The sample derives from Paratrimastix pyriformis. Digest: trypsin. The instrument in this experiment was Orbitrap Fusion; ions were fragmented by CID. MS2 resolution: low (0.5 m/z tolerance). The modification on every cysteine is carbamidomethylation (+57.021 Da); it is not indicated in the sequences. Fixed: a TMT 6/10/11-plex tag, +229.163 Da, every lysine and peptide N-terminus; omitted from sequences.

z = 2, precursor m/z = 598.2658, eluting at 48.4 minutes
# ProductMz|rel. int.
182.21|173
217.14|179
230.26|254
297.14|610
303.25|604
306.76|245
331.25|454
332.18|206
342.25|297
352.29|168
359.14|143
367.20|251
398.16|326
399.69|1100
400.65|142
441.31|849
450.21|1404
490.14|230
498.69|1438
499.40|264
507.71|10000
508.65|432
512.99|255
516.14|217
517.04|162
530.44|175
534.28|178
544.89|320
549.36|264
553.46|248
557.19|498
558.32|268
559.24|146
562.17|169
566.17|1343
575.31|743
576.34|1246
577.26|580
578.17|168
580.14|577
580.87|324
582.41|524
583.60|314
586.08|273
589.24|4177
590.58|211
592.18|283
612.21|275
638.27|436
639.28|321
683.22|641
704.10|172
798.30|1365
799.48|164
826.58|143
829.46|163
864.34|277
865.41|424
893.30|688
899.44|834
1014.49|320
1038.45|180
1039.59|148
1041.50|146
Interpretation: HMNADTDY
Confidence: 99%
Modifications: only the fixed ones
Calculated mass: 1194.5178 Da
Mass error: -0.7 ppm
Intensity explained: 63%
Backbone bonds with an ion: 6 of 7
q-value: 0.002
Specificity: one end was not made by the enzyme
Fragment annotation:
297.14: y2 +DY
398.16: y3 +T
367.20: b1 +H
612.21: b3 +MN
683.22: b4 +A
798.30: b5 +D
399.69: b5 2+
899.44: b6 +T
450.21: b6 2+
1014.49: b7 +D
507.71: b7 2+
566.17: y5-H2O
441.31: b6-H2O 2+
498.69: b7-H2O 2+ or b2
589.24: precursor-H2O 2+
799.48: b5 M+1